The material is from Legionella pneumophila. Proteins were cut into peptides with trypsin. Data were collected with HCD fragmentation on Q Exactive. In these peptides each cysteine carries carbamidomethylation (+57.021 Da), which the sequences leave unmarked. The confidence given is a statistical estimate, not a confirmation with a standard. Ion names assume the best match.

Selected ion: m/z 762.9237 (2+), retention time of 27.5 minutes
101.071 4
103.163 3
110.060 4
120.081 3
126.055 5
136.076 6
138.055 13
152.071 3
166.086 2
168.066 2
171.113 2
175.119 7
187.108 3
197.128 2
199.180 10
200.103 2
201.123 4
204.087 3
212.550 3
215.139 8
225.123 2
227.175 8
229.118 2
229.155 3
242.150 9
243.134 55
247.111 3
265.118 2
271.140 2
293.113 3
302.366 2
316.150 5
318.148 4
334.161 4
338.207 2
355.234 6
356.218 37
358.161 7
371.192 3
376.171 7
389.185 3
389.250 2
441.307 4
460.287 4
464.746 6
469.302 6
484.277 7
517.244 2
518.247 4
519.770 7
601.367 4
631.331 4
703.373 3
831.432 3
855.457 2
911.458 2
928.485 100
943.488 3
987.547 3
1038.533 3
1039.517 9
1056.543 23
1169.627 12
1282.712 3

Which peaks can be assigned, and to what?
175.119: y1 | 389.250: y3 | 460.287: y4 | 703.373: y6 | 831.432: y7 | 928.485: y8 | 464.746: y8++ | 1056.543: y9 | 1169.627: y10 | 1282.712: y11 | 243.134: b2 | 356.218: b3 | 469.302: b4 | 911.458: y8-NH3 | 1038.533: y9-H2O | 1039.517: y9-NH3 | 519.770: y9-H2O++ | 225.123: b2-H2O | 338.207: b3-H2O | 215.139: a2 | 441.307: a4 | 199.180: int II-CO | 227.175: int II | 242.150: int IQ | 355.234: int IIQ | 484.277: int EIIQ | 101.071: imm(Q)

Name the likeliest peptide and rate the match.
LEIIQPQNEATIR
Confidence: 0.99
Other contenders: none

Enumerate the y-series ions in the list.
y1, y3, y4, y6, y7, y8, y9, y10 and y11.

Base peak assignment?
The ion at m/z 928.485 is y8, corresponding to the last 8 residues (PQNEATIR), charge 1+.